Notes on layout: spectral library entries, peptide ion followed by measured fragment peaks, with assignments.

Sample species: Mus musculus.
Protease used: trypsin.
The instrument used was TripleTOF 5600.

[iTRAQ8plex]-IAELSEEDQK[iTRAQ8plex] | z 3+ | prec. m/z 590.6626
#1 1180.659 | 0.13
#2 824.522 | 0.15
#3 818.502 | 0.25 b5
#4 801.499 | 0.13
#5 731.473 | 0.25
#6 731.454 | 0.29 b4
#7 694.412 | 0.22 y3
#8 687.429 | 0.13
#9 618.411 | 0.22
#10 618.392 | 0.53
#11 618.366 | 0.76 b3
#12 579.380 | 0.15 y2
#13 564.397 | 0.21
#14 562.359 | 0.32 y2-NH3
#15 552.358 | 0.16
#16 505.329 | 0.20
#17 489.353 | 0.14
#18 489.332 | 0.47 b2
#19 487.320 | 0.15
#20 452.255 | 0.13
#21 451.317 | 1.00 y1
#22 418.293 | 0.61 b1
#23 404.279 | 0.30
#24 310.178 | 0.17
#25 305.211 | 0.60 cleaved tag
#26 233.130 | 0.18
#27 221.193 | 0.27
#28 219.193 | 0.58
#29 205.192 | 0.13
#30 203.184 | 0.35
#31 201.184 | 0.80
#32 199.072 | 0.13
#33 171.060 | 0.19
#34 162.093 | 0.37
#35 160.089 | 0.58
#36 147.111 | 0.26
#37 145.102 | 0.33
#38 143.102 | 0.28
#39 141.103 | 0.18
#40 141.093 | 0.18
Reliability: very strong, 99%

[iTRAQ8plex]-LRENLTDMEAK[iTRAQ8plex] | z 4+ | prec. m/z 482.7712
#1 1277.677 | 0.12 b8
#2 1196.704 | 0.24
#3 1146.637 | 1.00 b7
#4 1146.631 | 0.20
#5 1066.666 | 0.20
#6 930.576 | 0.11
#7 902.566 | 0.13
#8 900.469 | 0.33
#9 836.576 | 0.17
#10 817.474 | 0.17 b4
#11 771.429 | 0.28
#12 737.506 | 0.27
#13 634.393 | 0.15
#14 634.370 | 0.46 y3-NH3
#15 618.322 | 0.17
#16 535.302 | 0.24
#17 522.351 | 0.33 y2
#18 505.239 | 0.38
#19 451.315 | 0.64 y1
#20 420.236 | 0.12
#21 323.221 | 0.52
#22 305.211 | 0.26 cleaved tag
#23 305.207 | 0.30
#24 289.160 | 0.58
#25 272.133 | 0.11
#26 267.112 | 0.12
#27 221.193 | 0.20
#28 219.193 | 0.46
#29 205.189 | 0.12
#30 203.181 | 0.29
#31 201.182 | 0.94
#32 175.118 | 0.16
#33 162.093 | 0.14
#34 160.087 | 0.42
#35 150.003 | 0.23
#36 147.107 | 0.20
#37 145.098 | 0.14
#38 143.099 | 0.18
#39 141.093 | 0.15
#40 110.069 | 0.66
Reliability: very strong, 99%

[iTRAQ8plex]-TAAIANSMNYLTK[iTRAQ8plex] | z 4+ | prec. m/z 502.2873
#1 732.451 | 0.23 b5
#2 665.461 | 0.09
#3 661.419 | 0.22 b4
#4 647.367 | 0.13
#5 562.356 | 0.10
#6 552.361 | 0.47 y2
#7 548.333 | 1.00 b3
#8 533.323 | 0.20
#9 530.327 | 0.12 b3-H2O
#10 522.352 | 0.10
#11 520.338 | 0.17 a3
#12 477.315 | 0.10
#13 477.295 | 0.53 b2
#14 459.280 | 0.16 b2-H2O
#15 451.317 | 0.49 y1
#16 436.252 | 0.09
#17 433.268 | 0.14
#18 418.293 | 0.15
#19 406.259 | 0.18 b1
#20 388.239 | 0.21
#21 362.233 | 0.17
#22 315.113 | 0.10
#23 221.206 | 0.09
#24 221.195 | 0.14
#25 219.199 | 0.16
#26 219.184 | 0.13
#27 203.185 | 0.19
#28 201.183 | 0.46
#29 171.061 | 0.10
#30 160.089 | 0.30
#31 159.104 | 0.10
#32 153.107 | 0.16
#33 147.111 | 0.11
#34 145.104 | 0.20
#35 143.109 | 0.09
#36 143.097 | 0.09
#37 143.081 | 0.09 AA internal
#38 141.099 | 0.12
#39 136.075 | 0.55 Y immonium
#40 104.054 | 0.10 M immonium
Reliability: very strong, 99%